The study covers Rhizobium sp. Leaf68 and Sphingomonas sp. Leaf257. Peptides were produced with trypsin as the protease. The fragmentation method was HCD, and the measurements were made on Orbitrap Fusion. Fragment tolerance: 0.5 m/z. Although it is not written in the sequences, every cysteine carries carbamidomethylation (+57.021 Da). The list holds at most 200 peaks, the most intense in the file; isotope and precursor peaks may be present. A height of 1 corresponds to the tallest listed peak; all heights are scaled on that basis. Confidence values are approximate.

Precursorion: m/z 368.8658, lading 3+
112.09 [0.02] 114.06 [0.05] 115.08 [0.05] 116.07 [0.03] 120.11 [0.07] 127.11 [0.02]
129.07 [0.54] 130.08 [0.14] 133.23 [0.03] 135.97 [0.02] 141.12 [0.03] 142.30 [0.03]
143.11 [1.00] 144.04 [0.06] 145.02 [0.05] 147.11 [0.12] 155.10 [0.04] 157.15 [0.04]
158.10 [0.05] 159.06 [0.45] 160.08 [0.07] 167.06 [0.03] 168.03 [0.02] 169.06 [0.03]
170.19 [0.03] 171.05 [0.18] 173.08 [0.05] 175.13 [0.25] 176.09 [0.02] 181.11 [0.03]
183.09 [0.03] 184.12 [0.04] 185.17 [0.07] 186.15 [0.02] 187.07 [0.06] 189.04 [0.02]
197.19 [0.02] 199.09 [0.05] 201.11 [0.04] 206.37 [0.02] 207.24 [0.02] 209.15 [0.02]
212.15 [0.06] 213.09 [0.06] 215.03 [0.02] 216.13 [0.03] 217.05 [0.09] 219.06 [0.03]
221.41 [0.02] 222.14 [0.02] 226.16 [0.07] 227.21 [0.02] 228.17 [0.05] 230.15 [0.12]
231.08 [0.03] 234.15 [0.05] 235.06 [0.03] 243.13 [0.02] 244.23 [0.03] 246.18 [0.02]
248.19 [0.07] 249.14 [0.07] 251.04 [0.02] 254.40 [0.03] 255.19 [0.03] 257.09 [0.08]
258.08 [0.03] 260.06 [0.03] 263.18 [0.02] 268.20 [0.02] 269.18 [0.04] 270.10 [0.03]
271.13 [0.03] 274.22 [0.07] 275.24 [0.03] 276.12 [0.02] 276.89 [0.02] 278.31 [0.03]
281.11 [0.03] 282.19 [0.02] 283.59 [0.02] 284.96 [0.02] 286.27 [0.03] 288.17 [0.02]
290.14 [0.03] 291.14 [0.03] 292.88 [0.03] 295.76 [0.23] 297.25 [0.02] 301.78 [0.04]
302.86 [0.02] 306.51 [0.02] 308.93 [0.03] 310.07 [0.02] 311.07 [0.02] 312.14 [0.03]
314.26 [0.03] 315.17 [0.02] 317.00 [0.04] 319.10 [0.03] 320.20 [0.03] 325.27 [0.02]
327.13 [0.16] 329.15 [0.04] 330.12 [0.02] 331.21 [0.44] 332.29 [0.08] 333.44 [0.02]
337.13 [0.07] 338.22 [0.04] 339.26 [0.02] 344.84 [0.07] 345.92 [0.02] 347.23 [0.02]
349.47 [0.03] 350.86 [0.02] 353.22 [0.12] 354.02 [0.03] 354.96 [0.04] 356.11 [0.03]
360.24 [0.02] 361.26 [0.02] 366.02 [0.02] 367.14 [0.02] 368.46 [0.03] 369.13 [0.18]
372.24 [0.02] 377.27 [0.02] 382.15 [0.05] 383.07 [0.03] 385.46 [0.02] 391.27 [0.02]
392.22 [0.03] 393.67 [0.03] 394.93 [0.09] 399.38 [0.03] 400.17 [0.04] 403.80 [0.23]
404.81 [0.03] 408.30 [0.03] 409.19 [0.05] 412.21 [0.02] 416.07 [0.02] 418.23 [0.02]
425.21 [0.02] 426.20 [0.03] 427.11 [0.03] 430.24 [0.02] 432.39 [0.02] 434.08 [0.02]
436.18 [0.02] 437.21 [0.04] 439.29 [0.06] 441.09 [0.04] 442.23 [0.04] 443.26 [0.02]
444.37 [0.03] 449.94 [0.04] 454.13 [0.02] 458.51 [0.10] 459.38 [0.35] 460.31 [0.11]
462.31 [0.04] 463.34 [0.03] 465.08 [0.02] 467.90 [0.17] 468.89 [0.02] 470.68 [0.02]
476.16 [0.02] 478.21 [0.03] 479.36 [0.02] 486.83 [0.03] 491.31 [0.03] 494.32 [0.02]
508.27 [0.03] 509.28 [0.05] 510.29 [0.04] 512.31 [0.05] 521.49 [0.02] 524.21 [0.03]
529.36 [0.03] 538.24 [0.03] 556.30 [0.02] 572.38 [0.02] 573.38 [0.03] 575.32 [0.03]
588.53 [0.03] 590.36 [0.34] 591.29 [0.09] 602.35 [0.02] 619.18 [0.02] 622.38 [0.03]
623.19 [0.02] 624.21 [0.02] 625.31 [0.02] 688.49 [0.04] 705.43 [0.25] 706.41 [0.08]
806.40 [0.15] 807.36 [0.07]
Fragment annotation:
ion	m/z
y(1) +R	175.13
y(2) +V	274.22
y(3) +G	331.21
y(4) +K	459.38
y(5) +M	590.36
y(5)²⁺	295.76
y(6) +D	705.43
y(6)²⁺	353.22
y(7) +T	806.40
y(7)²⁺	403.80
y(9)²⁺ +GA	467.90
b(2) +GL	171.05
b(3) +G	228.17
y(7)-H2O²⁺	394.93
a(2)	143.11
y(4)²⁺ or y(6)-H2O³⁺	230.15
y(4) isotope	460.31
y(5) isotope	591.29
y(6) isotope	706.41
y(7) isotope	807.36
Match: GLGATDMKGVR (confident)
Mods: none
Monoisotopic mass: 1103.5757 Da
Mass error: -0.1 ppm